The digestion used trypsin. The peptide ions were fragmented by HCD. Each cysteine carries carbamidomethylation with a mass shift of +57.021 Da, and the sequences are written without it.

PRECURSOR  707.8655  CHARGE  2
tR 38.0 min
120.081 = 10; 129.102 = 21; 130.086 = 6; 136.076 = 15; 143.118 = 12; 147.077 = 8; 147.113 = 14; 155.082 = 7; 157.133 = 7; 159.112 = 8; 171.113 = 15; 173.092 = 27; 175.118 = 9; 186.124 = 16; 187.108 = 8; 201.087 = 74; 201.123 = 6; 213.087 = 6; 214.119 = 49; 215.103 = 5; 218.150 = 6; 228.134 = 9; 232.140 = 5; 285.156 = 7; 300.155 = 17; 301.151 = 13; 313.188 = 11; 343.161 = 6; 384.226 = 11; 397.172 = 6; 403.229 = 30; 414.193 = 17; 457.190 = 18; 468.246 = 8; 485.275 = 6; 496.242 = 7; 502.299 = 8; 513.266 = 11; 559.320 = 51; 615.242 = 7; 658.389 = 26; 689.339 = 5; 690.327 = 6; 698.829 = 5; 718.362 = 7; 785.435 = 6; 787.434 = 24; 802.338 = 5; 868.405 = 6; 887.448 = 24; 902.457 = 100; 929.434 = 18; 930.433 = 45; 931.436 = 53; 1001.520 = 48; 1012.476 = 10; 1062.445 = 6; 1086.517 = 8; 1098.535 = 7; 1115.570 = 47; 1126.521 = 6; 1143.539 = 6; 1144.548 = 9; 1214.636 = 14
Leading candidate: AEVNVDEVGVGGAAK [99%]
Elemental formula: C59H99N17O23; Error: +4.6 ppm; Backbone bonds with an ion: 11 of 14; Measured neutral mass: 1413.716 Da; Residues whose order the peaks leave open: A1-E2, G11-A13
Ions assigned: {"y1": 147.113, "y2": 218.150, "y5": 403.229, "y6": 502.299, "y7": 559.320, "y8": 658.389, "y9": 787.434, "y10": 902.457, "y11": 1001.520, "y12": 1115.570, "y13": 1214.636, "b2": 201.087, "b3": 300.155, "b4": 414.193, "b5": 513.266, "y1-H2O": 129.102, "y1-NH3": 130.086, "y2-NH3": 201.123, "y6-NH3": 485.275, "y12-NH3": 1098.535, "b4-NH3": 397.172, "b5-NH3": 496.242, "a2": 173.092, "internal VN-CO": 186.124, "internal VD-CO": 187.108, "internal VN": 214.119, "internal VD": 215.103, "internal VGGA": 285.156, "internal VNV": 313.188, "internal EVN": 343.161}